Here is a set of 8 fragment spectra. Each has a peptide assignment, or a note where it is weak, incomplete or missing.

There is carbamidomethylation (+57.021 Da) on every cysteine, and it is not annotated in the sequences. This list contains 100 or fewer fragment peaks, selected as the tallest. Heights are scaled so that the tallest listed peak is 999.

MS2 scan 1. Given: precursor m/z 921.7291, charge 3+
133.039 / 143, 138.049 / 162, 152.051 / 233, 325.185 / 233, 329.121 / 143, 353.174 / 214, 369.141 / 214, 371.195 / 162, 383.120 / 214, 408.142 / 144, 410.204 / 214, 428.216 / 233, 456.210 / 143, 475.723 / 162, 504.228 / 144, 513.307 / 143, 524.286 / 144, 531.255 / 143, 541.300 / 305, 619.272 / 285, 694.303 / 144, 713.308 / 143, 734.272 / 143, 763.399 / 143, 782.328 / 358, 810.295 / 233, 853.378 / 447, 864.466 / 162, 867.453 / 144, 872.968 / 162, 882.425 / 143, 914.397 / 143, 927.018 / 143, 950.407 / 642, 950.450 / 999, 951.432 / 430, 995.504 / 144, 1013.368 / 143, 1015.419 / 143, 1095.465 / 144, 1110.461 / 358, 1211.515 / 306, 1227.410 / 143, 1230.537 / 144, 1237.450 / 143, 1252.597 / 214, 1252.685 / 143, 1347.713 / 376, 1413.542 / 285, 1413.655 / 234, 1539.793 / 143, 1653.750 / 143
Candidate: EQLGLPSSDTEIS[Phospho]DTCPAYDEEAR
How sure: 30%
Not ruled out: EQLGLPS[Phospho]SDTEISDTCPAYDEEAR 25%; EQLGLPSS[Phospho]DTEISDTCPAYDEEAR 20%; EQLGLPSSDT[Phospho]EISDTCPAYDEEAR 10%
Taxon: Escherichia coli
Assigned peaks (best match): 619.27 = y5; 782.33 = y6; 853.38 = y7; 950.41 = y8; 475.72 = y8²⁺; 1110.46 = y9; 1211.52 = y10; 371.20 = b3; 428.22 = b4; 541.30 = b5; 410.20 = b4-H2O; 1252.60 = b12-H2O; 513.31 = a5; 408.14 = int. YDE

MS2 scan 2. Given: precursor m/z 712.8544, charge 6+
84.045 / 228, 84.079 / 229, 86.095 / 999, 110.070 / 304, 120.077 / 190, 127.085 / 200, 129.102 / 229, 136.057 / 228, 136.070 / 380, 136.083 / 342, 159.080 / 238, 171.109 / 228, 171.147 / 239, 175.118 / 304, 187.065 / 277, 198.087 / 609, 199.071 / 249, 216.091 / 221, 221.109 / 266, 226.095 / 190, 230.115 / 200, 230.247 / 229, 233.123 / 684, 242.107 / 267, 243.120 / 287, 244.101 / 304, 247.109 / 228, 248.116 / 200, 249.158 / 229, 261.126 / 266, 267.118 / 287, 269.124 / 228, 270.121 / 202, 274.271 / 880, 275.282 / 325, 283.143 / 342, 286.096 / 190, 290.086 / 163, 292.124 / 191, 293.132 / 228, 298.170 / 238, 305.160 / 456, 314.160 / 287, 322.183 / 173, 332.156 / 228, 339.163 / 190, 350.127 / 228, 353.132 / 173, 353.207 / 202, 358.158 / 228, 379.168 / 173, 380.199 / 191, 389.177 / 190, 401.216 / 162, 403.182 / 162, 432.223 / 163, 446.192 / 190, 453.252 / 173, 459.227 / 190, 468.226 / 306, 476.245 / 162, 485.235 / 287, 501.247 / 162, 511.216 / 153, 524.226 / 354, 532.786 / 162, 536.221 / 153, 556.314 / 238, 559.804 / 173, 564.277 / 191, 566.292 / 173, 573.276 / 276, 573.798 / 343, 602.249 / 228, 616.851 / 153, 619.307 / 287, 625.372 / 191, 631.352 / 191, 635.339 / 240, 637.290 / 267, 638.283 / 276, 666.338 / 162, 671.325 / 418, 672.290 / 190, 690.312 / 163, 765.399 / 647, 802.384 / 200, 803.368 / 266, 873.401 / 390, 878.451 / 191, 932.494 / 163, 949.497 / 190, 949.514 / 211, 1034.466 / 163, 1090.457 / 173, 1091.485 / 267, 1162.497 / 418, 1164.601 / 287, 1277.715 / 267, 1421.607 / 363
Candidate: KLEEHGALANTIVVVATASESAALQYLAPYAGCAMGEYFR
How sure: 90%
Not ruled out: none in contention
Precursor error: -4.8 ppm
Backbone bonds with an ion: 11 of 39
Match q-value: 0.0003
Taxon: Escherichia coli
Assigned peaks: 175.12 = y1; 322.18 = y2; 671.33 = y5; 873.40 = y7; 1090.46 = y9; 1421.61 = y12; 803.37 = y14²⁺; 765.40 = b7; 949.51 = b9; 1164.60 = b11; 1277.72 = b12; 305.16 = y2-NH3; 468.23 = y3-NH3; 339.16 = b6-NH3²⁺; 932.49 = b9-NH3; 573.80 = b11-H2O²⁺; 230.12 = int. SAA; 84.05 = Imm-E-H2O; 86.10 = Imm-L/I; 110.07 = Imm-H

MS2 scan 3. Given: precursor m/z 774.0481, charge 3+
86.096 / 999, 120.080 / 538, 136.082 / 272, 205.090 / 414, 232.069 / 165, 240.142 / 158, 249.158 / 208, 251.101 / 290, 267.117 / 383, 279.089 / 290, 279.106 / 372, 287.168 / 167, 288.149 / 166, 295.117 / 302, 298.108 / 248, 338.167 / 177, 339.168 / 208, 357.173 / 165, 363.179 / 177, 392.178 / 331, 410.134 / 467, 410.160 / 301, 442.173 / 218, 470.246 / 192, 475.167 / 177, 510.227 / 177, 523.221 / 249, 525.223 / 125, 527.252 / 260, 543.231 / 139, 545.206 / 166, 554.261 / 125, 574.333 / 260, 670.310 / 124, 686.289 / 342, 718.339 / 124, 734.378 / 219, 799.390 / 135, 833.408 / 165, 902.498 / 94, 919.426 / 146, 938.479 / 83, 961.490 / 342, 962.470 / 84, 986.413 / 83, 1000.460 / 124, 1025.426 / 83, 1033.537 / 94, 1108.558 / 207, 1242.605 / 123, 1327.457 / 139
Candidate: MYDYIIVGSGLFGAVCANELK
How sure: 90%
Not ruled out: none in contention
Precursor error: -2.3 ppm
Backbone bonds with an ion: 8 of 20
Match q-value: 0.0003
Taxon: Escherichia coli
Assigned peaks: 574.33 = y5; 833.41 = y7; 961.49 = y9; 1108.56 = y10; 295.12 = b2; 410.13 = b3; 686.29 = b5; 799.39 = b6; 267.12 = a2; 475.17 = int. CANE; 86.10 = Imm-L/I; 120.08 = Imm-F

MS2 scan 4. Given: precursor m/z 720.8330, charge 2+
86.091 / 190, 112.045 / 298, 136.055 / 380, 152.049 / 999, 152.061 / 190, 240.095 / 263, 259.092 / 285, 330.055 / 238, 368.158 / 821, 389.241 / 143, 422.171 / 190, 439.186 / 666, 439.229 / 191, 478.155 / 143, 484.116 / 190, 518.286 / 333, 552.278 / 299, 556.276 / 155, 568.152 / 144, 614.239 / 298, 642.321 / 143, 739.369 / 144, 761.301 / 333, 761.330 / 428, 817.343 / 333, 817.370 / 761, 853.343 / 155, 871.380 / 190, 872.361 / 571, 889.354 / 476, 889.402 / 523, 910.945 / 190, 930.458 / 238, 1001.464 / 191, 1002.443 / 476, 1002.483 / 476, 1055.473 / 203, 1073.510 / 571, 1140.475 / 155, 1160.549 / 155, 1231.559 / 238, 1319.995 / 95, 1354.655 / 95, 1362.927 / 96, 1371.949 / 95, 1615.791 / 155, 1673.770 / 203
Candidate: [Gln->pyro-Glu]-QQQALQY[Phospho]ELEK
How sure: 99%
Not ruled out: none in contention
Precursor error: +12.5 ppm
Backbone bonds with an ion: 7 of 10
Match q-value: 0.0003
Taxon: Escherichia coli
Assigned peaks: 389.24 = y3; 518.29 = y4; 761.30 = y5; 889.35 = y6; 1002.44 = y7; 1073.51 = y8; 240.10 = b2; 368.16 = b3; 439.19 = b4; 552.28 = b5; 1055.47 = y8-H2O; 422.17 = b4-NH3

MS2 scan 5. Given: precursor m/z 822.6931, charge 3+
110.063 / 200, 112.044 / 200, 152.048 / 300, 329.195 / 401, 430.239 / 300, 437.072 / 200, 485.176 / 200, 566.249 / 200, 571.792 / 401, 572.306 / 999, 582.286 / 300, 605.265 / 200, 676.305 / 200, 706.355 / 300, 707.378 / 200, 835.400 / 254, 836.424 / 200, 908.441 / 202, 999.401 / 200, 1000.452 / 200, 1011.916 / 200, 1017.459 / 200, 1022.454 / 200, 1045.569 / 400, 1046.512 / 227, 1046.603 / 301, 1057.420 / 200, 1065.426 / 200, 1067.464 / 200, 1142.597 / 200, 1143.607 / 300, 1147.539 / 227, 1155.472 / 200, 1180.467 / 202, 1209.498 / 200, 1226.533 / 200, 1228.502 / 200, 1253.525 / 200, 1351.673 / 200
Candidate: CPHAMEICSS[Phospho]APPLEEFTPGR
How sure: 45%
Not ruled out: CPHAMEICS[Phospho]SAPPLEEFTPGR 45%
Taxon: Escherichia coli
Assigned peaks (best match): 329.20 = y3; 430.24 = y4; 706.36 = y6; 835.40 = y7; 1142.60 = y10; 571.79 = y10²⁺; 999.40 = b8

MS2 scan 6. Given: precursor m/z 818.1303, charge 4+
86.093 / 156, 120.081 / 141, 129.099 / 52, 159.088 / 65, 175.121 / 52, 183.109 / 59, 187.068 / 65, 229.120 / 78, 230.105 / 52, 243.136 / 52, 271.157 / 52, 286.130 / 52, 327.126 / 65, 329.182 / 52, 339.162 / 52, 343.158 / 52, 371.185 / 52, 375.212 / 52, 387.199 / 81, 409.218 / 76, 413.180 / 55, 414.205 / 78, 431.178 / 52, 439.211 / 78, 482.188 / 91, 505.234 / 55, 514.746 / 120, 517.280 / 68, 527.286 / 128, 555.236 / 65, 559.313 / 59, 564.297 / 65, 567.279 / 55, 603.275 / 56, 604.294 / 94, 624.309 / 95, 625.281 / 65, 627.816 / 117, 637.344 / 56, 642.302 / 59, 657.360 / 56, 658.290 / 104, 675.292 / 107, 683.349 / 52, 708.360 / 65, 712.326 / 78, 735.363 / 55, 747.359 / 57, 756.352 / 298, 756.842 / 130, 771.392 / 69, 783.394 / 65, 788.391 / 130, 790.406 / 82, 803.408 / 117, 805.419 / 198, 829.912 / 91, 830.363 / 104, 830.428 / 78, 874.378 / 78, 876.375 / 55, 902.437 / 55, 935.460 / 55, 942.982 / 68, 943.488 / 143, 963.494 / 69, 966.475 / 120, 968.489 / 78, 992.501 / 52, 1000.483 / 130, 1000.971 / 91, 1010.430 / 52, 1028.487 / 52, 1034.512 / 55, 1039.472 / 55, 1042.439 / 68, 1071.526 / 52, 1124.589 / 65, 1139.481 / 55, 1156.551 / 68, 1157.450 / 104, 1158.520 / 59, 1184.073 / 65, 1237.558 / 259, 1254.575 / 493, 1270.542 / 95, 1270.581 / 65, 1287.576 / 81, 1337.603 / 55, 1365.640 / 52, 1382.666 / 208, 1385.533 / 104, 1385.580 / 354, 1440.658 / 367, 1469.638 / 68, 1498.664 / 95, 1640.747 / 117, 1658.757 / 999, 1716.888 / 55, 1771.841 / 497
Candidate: LGGGELNFSS[Phospho]DIDLIFAWPEHGCTQGGRR
How sure: 55%
Not ruled out: LGGGELNFS[Phospho]SDIDLIFAWPEHGCTQGGRR 45%
Taxon: Escherichia coli
Assigned peaks (best match): 175.12 = y1; 1028.49 = y9; 514.75 = y9²⁺; 1254.58 = y11; 1440.66 = y12; 756.35 = y13²⁺; 1658.76 = y14; 1771.84 = y15; 942.98 = y16²⁺; 1000.48 = y17²⁺; 414.21 = b5; 527.29 = b6; 788.39 = b8; 1042.44 = b10; 1157.45 = b11; 1270.54 = b12; 1385.58 = b13; 1498.66 = b14; 329.18 = y6-NH3²⁺; 874.38 = y8-NH3; 1237.56 = y11-NH3; 712.33 = y12-NH3²⁺; 747.36 = y13-H2O²⁺; 1640.75 = y14-H2O; 624.31 = b7-NH3; 1287.58 = b13-H3PO4; 229.12 = int. DI; 243.14 = int. EL; 120.08 = Imm-F; 943.49 = y16²⁺ iso1

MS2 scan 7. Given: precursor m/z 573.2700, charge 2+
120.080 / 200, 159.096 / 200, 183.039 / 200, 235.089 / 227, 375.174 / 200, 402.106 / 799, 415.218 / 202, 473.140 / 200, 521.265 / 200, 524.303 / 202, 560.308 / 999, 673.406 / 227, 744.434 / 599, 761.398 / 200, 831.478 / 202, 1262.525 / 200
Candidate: SAY[Phospho]ALGASLGR
How sure: 85%
Not ruled out: S[Phospho]AYALGASLGR 5%
Precursor error: -2.0 ppm
Backbone bonds with an ion: 3 of 10
Taxon: Escherichia coli
Assigned peaks (best match): 560.31 = y6; 673.41 = y7; 744.43 = y8; 402.11 = b3; 473.14 = b4

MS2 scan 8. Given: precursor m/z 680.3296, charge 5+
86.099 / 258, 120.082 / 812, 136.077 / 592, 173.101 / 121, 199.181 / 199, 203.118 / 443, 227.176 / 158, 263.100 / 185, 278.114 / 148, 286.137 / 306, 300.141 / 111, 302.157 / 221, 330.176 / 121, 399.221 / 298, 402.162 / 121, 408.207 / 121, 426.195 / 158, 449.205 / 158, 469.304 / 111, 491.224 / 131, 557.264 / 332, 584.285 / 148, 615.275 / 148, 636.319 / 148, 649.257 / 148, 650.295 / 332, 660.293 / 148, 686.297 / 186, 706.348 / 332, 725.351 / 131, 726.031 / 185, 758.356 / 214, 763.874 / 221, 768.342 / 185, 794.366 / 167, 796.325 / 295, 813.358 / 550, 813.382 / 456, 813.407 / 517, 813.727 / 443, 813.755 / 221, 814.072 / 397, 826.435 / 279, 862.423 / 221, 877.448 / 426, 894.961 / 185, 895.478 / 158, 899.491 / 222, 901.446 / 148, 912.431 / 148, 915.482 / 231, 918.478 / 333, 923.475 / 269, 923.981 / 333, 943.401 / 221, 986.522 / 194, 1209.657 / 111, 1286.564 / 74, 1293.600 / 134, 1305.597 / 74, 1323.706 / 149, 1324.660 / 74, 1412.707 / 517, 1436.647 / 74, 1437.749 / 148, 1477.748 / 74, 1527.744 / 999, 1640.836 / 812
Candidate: MVAFSNYFFDTTQGHSQINGCTVRNVYIK
How sure: 90%
Not ruled out: none in contention
Precursor error: +2.8 ppm
Backbone bonds with an ion: 10 of 28
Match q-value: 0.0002
Taxon: Escherichia coli
Assigned peaks: 1209.66 = y10; 1323.71 = y11; 826.44 = y14²⁺; 894.96 = y15²⁺; 923.48 = y16²⁺; 726.03 = y19³⁺; 813.41 = y21³⁺; 862.42 = y22³⁺; 302.16 = b3; 650.30 = b6; 813.36 = b7; 796.33 = b7-NH3; 943.40 = b8-NH3; 203.12 = a2; 86.10 = Imm-L/I; 120.08 = Imm-F; 136.08 = Imm-Y; 923.98 = y16²⁺ iso1

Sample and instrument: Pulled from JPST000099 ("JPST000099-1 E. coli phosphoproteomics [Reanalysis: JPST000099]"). The origin of the sample is Escherichia coli. The proteins had been digested by trypsin. Mass spectrometer used: TripleTOF 5600.